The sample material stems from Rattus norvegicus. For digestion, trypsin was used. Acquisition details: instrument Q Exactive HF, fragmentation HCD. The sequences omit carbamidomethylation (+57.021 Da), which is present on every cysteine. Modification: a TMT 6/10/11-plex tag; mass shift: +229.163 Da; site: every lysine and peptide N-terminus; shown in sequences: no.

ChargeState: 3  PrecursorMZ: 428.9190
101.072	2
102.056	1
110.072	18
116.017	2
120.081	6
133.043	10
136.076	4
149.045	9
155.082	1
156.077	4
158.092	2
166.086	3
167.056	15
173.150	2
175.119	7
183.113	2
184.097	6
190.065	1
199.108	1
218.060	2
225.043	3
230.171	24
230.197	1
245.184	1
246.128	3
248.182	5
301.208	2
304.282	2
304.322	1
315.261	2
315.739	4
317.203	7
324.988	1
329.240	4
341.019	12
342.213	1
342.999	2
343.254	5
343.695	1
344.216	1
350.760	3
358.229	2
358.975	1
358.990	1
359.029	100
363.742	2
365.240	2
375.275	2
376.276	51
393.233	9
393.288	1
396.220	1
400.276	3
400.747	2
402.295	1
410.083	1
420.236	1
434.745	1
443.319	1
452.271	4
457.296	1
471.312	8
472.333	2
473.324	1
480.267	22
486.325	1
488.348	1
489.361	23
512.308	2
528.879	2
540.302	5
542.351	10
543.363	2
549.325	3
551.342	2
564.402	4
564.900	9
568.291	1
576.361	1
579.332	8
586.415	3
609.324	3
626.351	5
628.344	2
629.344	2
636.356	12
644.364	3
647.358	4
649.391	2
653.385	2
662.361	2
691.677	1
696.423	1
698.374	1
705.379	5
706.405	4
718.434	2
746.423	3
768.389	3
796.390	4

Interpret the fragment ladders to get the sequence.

The 3+ precursor at m/z 428.9190 corresponds to a neutral mass of 1283.735 Da.

The y series goes from the C-terminus, and its starting value is water plus a proton (19.018):
y1 376.276: +357.258 = K(+229.16)
y2 489.361: +113.085 = L/I
y3 649.391: +160.030 = C(+57.02)
y4 706.405: +57.014 = G
Remainder from the last y ion to MH+: 578.34 = a stretch of undetermined residues

Here is the b series, read from the N-terminus and starting from a proton (1.007):
b1 317.203: +316.196 = S with the terminal +229.16
b2 480.267: +163.064 = Y
b3 579.332: +99.065 = V
b4 636.356: +57.024 = G
b5 796.390: +160.034 = C(+57.02)
End of the b ladder to MH+ - H2O: 470.34 = perhaps K(+229.16) + L/I (order unknown)

Peptide matched to the spectrum: SYVGCIK, computed mass 1283.731 Da. These steps cannot tell L from I.

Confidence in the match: firm, 99%
Fragment matches: 133.043 = imm. C(cam); 136.076 = imm. Y; 230.171 = tag ion; 245.184 = y(2)^2+; 317.203 = b(1); 376.276 = y(1); 452.271 = a(2); 472.333 = y(2)-17; 480.267 = b(2); 489.361 = y(2); 551.342 = a(3); 579.332 = b(3); 636.356 = b(4); 649.391 = y(3); 706.405 = y(4); 768.389 = a(5); 796.390 = b(5)